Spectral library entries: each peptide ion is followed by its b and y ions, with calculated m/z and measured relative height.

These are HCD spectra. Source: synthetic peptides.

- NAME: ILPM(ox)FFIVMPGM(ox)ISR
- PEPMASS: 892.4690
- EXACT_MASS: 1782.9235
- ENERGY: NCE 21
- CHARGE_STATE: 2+
#mass/charge	rel. int.	label
227.175	20	b2
618.332	20	b5
676.345	160	y6
765.400	30	b6
779.385	999	y13++
807.385	110	y7
835.927	30	y14++
878.484	40	b7
906.454	90	y8
977.553	50	b8
1019.538	50	y9
1108.593	50	b9
1166.606	30	y10
1313.674	20	y11
1557.763	20	y13

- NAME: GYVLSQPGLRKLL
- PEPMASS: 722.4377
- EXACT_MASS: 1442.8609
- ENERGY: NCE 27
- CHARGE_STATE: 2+
#mass/charge	rel. int.	label
221.092	350	b2
245.186	20	y2
320.160	809	b3
373.281	40	y3
398.774	30	y7++
433.245	190	b4
462.803	10	y8++
506.319	120	y9++
520.277	120	b5
529.382	60	y4
562.861	290	y10++
600.348	20	b11++
612.395	220	y11++
642.466	20	y5
648.335	80	b6
656.890	340	b12++
693.927	20	y12++
699.488	40	y6
796.540	999	y7
924.599	160	y8
1011.631	380	y9
1071.595	20	b10
1124.715	190	y10
1199.690	20	b11
1223.783	30	y11

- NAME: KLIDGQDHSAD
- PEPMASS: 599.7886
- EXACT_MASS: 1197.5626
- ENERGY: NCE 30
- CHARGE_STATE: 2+
#mass/charge	rel. int.	label
242.186	253	b2
355.270	320	b3
429.173	226	y4
454.235	533	b8++
470.297	373	b4
497.751	866	b9++
533.270	493	b10++
729.280	573	y7
770.404	200	b7
844.307	732	y8
957.391	999	y9
1070.475	533	y10

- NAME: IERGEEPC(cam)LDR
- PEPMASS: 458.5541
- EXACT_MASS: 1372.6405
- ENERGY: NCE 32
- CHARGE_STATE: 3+
#mass/charge	rel. int.	label
175.119	629	y1
243.134	80	b2
282.134	20	y4++
290.146	280	y2
293.153	80	b5++
330.660	759	y5++
357.674	60	b6++
399.235	70	b3
403.230	779	y3
406.201	70	b7++
456.257	40	b4
563.261	999	y4
585.299	639	b5
630.786	420	y10++
660.313	919	y5
714.342	839	b6
811.394	20	b7
971.425	20	b8
975.420	20	y8

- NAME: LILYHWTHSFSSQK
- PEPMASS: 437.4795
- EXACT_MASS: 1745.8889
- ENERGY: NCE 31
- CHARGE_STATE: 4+
#mass/charge	rel. int.	label
147.113	474	y1
227.175	737	b2
274.136	40	y7+++
275.171	141	y2
298.656	30	y5++
340.259	30	b3
342.172	20	y6++
362.203	242	y3
410.701	353	y7++
415.532	605	y10+++
449.235	646	y4
461.225	151	y8++
469.886	363	y11+++
507.581	454	y12+++
532.787	10	b8++
534.268	40	b13+++
545.276	252	y13+++
554.265	414	y9++
596.304	363	y5
622.794	999	y10++
683.336	616	y6
704.326	504	y11++
760.868	172	y12++
820.395	212	y7
921.442	333	y8
1107.522	323	y9

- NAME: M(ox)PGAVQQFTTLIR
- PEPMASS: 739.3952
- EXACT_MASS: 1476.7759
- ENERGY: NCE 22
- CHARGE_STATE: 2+
#mass/charge	rel. int.	label
175.119	330	y1
245.095	300	b2
288.203	190	y2
302.117	90	b3
373.154	450	b4
401.287	140	y3
472.222	579	b5
502.335	220	y4
503.788	100	y8++
553.322	50	y9++
600.281	170	b6
603.382	350	y5
617.351	300	y11++
665.878	350	y12++
728.340	160	b7
750.451	440	y6
875.408	100	b8
878.509	490	y7
976.456	60	b9
1006.568	999	y8
1077.503	30	b10
1105.636	589	y9
1176.674	230	y10
1190.587	60	b11
1233.695	370	y11
1303.672	120	b12
1330.748	80	y12